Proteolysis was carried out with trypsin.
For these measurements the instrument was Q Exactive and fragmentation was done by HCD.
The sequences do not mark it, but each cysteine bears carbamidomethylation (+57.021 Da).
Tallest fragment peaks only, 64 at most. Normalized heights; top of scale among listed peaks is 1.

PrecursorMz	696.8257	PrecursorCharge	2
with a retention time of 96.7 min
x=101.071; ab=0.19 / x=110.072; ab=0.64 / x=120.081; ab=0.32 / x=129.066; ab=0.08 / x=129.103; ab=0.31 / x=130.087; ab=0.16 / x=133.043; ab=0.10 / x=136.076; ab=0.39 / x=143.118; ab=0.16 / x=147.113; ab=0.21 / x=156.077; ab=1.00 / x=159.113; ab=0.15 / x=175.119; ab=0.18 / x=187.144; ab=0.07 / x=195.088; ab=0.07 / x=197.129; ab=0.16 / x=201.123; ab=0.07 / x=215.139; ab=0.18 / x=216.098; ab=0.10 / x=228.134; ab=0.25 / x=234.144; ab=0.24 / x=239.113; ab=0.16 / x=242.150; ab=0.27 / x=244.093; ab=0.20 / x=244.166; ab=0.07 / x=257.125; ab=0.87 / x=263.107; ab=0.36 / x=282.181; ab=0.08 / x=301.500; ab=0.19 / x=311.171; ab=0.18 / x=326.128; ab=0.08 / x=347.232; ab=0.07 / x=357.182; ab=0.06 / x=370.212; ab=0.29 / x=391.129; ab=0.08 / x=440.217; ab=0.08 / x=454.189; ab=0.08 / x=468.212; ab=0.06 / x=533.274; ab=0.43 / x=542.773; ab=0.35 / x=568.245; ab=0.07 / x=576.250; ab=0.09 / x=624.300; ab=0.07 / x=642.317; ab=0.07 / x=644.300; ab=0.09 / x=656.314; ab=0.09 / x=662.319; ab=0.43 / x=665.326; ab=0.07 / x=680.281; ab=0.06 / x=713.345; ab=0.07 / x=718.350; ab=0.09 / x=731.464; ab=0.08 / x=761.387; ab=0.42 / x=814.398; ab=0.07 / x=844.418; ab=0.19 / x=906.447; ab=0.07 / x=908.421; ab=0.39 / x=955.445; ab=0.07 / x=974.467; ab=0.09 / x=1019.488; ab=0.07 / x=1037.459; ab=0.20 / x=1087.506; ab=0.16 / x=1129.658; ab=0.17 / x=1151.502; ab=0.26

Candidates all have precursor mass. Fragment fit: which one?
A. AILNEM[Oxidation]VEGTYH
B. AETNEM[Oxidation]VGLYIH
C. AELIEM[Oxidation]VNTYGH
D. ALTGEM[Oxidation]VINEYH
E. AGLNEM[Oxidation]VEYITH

Answer: E (AGLNEM[Oxidation]VEYITH). b and y ion matches: 1 for A, 1 for B, 1 for C, 2 for D and 12 for E.

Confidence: secure
What each peak is:
y1 +H	156.077
y2 +T	257.125
y3 +I	370.212
y4 +Y	533.274
y5 +E	662.319
y6 +V	761.387
y7 +M[Oxidation]	908.421
y8 +E	1037.459
y9 +N	1151.502
y9^2	576.250
b2 +AG	129.066
b3 +L	242.150
y2-18	239.113
y5-18	644.300
y7-64	844.418
y9-64	1087.506
b5-17	468.212
a2	101.071
int IT-28	187.144
int IT-18	197.129
int IT	215.139
int NE-28	216.098
int LN	228.134
int NE	244.093
int NEM[Oxidation]	391.129
imm. H	110.072
imm. Y	136.076